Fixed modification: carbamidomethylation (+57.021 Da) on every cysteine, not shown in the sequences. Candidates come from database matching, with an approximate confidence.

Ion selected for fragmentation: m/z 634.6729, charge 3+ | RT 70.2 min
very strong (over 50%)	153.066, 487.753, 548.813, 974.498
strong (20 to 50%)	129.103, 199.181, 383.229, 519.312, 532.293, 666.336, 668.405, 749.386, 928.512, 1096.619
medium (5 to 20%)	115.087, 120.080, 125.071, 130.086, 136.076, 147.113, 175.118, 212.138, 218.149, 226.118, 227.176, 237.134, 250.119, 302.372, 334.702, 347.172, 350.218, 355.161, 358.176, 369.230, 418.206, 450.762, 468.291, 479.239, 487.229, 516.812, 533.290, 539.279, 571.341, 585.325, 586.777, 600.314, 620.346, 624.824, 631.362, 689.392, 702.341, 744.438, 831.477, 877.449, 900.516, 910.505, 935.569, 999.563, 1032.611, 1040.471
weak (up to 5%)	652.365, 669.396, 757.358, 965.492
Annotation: 147.113 -> y1, 218.149 -> y2, 620.346 -> y6, 749.386 -> y7, 877.449 -> y8, 974.498 -> y9, 487.753 -> y9++, 666.336 -> y12++, 227.176 -> b2, 571.341 -> b5, 668.405 -> b6, 334.702 -> b6++, 383.229 -> b7++, 928.512 -> b8, 129.103 -> y1-H2O, 130.086 -> y1-NH3, 479.239 -> y9-NH3++, 910.505 -> b8-H2O, 199.181 -> a2, 900.516 -> a8, 226.118 -> internal-PQ, 355.161 -> internal-PQE, 358.176 -> internal-PPY, 136.076 -> imm Y
Match: ILKSEPPYPQEMSALAK (confidence 99%)
PTMs: none
Monoisotopic mass: 1900.9968 Da
Error: +0.0 ppm
Intensity explained: 49%
Bonds covered: 10 of 16
Protein match: Ribosomal protein S6 kinase alpha-5 (RPS6KA5, O75582)
Protein positions: 271-287
Precursor neutral mass: 1900.997 Da
Residues the ladder does not order: K3-E5, M12-L15

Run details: Species of origin: Homo sapiens. The sample: material: cultured breast cancer cells. The protease used was trypsin. Fragmented using HCD.